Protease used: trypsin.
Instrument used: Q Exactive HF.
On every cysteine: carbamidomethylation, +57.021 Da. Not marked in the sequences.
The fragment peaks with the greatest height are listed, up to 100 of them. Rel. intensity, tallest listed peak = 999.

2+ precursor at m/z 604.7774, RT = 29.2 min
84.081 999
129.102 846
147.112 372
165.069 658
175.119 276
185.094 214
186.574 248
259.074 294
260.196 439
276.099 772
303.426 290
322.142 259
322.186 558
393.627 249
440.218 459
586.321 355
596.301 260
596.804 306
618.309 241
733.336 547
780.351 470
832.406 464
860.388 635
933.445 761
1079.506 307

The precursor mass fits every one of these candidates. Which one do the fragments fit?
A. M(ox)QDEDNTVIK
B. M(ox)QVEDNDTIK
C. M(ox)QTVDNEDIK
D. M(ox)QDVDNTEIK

M(ox)QTVDNEDIK, listed as C. b and y ion matches: 4 for A, 4 for B, 7 for C and 4 for D.

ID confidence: confident, 99%
Fragment ions: 84.081 is immonium K-17, 129.102 is y1-18, 147.112 is y1, 259.074 is b2-17, 260.196 is y2, 276.099 is b2, 618.309 is y5, 733.336 is y6, 832.406 is y7, 933.445 is y8